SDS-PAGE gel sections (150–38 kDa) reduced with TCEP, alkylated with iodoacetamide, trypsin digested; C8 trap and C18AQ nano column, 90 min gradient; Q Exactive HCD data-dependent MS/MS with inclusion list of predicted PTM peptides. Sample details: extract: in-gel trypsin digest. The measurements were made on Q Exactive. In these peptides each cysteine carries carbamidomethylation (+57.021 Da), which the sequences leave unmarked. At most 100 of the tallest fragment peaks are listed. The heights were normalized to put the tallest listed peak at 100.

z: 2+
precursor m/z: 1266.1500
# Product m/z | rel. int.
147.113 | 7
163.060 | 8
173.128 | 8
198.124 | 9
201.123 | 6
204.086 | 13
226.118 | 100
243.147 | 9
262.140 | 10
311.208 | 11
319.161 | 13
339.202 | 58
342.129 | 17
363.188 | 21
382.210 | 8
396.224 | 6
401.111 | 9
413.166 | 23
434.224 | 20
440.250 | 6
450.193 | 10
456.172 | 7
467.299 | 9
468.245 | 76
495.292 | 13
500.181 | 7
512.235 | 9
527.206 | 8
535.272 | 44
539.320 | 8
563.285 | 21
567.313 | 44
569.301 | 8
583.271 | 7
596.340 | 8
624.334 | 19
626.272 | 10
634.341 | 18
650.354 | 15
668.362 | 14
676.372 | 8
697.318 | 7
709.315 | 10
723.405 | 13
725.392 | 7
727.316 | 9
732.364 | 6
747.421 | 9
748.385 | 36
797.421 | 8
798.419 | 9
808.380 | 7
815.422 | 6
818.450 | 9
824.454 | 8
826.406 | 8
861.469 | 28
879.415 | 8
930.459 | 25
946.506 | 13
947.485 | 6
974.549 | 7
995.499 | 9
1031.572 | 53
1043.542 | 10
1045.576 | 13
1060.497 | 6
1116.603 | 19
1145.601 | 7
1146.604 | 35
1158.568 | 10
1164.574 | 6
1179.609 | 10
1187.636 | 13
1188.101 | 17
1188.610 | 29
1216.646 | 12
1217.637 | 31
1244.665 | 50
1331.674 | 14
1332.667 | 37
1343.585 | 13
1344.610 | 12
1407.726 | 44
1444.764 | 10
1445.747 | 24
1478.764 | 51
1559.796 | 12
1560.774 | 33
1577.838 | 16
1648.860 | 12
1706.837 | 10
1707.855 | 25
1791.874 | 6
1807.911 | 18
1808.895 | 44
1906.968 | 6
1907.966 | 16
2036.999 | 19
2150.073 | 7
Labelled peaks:
- y1 +K, 147.113
- y2 +D, 262.140
- y3 +T, 363.188
- y4 +A, 434.224
- y5 +T, 535.272
- y6 +V, 634.341
- y7 +N, 748.385
- y8 +L, 861.469
- y9 +I, 974.549
- y10 +G, 1031.572
- y11 +N[Deamidated], 1146.604
- y12 +A, 1217.637
- y13 +D, 1332.667
- y14 +I, 1445.747
- y15 +D, 1560.774
- y16 +F, 1707.855
- y17 +T, 1808.895
- y18 +V, 1907.966
- y19 +E, 2036.999
- y20 +I, 2150.073
- y22++ +PQ, 1188.101
- b4, 382.210
- b5 +I, 495.292
- b6 +E, 624.334
- b7 +V, 723.405
- b8 +T, 824.454
- y17-NH3, 1791.874
- a5, 467.299
- a6, 596.340
- int(PQI), 339.202
- int(PQIE), 468.245
- int(PQIEV), 567.313
- int(PQIEVT), 668.362
- y22++ M+1, 1188.610
Putative peptide: GVPQIEVTFDIDAN[Deamidated]GILNVTATDK, 99%
Chemical formula: C111H179N27O40
Mass error: +2.0 ppm
Intensity explained: 49%
Neutral mass: 2530.285 Da
Stretches of unproven order: G1-V2, P3-Q4